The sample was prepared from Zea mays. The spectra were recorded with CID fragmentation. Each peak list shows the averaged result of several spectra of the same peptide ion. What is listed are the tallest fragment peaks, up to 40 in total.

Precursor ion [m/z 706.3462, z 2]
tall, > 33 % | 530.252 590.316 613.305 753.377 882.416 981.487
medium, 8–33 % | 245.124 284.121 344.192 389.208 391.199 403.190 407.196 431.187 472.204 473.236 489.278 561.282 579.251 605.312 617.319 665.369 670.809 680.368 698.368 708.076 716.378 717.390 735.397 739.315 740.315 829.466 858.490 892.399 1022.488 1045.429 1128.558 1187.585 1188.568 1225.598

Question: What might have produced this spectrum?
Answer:
- ADPFVEYTVSQR	99%

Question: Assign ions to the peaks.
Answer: 489.278 [y4+] | 590.316 [y5+] | 753.377 [y6+] | 882.416 [y7+] | 981.487 [y8+] | 1128.558 [y9+] | 1225.598 [y10+] | 613.305 [y10++] | 670.809 [y11++] | 284.121 [b3+] | 431.187 [b4+] | 530.252 [b5+] | 403.190 [a4+] | 245.124 [internal-PF] | 344.192 [internal-PFV] | 473.236 [internal-PFVE]